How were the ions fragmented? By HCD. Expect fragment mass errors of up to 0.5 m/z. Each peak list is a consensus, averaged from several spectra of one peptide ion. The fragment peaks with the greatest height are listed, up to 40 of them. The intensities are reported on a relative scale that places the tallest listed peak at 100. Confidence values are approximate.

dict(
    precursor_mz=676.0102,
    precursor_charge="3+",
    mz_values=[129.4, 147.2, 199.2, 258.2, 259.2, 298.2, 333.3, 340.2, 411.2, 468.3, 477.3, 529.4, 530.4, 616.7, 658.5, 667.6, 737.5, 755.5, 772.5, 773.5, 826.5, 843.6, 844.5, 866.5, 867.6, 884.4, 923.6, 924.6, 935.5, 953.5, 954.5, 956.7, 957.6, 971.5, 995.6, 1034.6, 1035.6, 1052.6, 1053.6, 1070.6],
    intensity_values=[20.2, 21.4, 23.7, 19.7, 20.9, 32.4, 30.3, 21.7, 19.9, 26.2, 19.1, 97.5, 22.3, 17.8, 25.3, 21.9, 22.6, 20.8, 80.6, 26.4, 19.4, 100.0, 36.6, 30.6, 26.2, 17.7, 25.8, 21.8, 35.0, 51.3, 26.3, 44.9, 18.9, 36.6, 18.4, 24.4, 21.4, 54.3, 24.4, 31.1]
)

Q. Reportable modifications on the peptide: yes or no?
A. Yes, report oxidation on M2.

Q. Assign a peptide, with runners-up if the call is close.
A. {"EM[Oxidation]LDHLESVLANEPVSVK": 0.99}

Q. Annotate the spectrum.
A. 843.6 -> y8; 529.4 -> y5; 772.5 -> y7; 1052.6 -> b9-H2O; 953.5 -> b8-H2O; 956.7 -> y9; 971.5 -> b8; 844.5 -> y8 13C; 1070.6 -> b9; 866.5 -> b7-H2O or y16-H2O++; 333.3 -> y3; 773.5 -> y7 13C; 954.5 -> b8-H2O 13C; 658.5 -> y6; 1053.6 -> b9-H2O 13C; 737.5 -> b6-H2O; 530.4 -> y5 13C; 147.2 -> y1; 259.2 -> b2-H2O; 755.5 -> b6 or y7-NH3; 826.5 -> y8-NH3; 477.3 -> a4 or b8-H2O++; 957.6 -> y9 13C; 884.4 -> b7

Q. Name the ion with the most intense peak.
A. The signal at m/z 843.6 is annotated y8: the last 8 residues (ANEPVSVK), charge 1+.

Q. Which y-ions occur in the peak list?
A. y1, y3, y5, y6, y7, y8 and y9.

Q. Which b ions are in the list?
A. b7, b8 and b9.